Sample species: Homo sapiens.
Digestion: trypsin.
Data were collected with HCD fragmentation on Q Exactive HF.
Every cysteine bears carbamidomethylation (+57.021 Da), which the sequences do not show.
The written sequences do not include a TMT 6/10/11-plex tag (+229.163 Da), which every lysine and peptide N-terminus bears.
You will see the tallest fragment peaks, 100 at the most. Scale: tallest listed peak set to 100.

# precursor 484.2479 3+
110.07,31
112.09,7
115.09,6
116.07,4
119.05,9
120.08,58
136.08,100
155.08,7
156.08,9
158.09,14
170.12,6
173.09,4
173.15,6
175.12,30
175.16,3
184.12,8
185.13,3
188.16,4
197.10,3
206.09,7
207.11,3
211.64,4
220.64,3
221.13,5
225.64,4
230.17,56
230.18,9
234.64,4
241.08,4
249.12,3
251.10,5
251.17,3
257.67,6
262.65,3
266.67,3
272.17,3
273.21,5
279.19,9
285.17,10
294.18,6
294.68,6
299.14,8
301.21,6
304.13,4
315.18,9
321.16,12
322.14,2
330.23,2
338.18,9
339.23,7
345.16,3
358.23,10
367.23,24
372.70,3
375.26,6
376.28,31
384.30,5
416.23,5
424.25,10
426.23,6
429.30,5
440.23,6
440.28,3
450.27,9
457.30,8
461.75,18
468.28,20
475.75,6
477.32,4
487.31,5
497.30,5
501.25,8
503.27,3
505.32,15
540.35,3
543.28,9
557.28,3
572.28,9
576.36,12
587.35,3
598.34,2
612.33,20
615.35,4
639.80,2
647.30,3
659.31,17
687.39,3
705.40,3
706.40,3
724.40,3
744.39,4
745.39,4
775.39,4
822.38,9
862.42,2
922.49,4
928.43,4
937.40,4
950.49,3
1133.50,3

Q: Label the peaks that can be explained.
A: {"Y immonium": 136.08, "whole tag": 230.17, "y1": 175.12, "b4-NH3": 612.33, "y5": 659.31, "y1-NH3": 158.09, "y2-NH3": 321.16, "b2": 358.23, "y6": 822.38, "y2": 338.18, "b4^2": 315.18, "y4": 572.28, "y3": 501.25, "R-NH3 immonium": 112.09, "b6^2": 440.23, "b7^2": 475.75, "b3^2": 257.67, "b1": 301.21, "b3-NH3": 497.30, "a1": 273.21, "a7": 922.49, "y7": 937.40, "b5-NH3": 775.39, "internal-YSA-H2O": 304.13, "b8^2": 557.28, "b7": 950.49, "y9-NH3": 1133.50, "a2": 330.23, "internal-YSA": 322.14, "b6-NH3": 862.42}

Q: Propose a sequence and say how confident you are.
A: AGRDYSAYYR - secure

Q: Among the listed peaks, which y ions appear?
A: y1, y2, y3, y4, y5, y6 and y7.

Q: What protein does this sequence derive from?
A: Keratin, type I cytoskeletal 20 (KRT20, P35900), residues 113 to 122.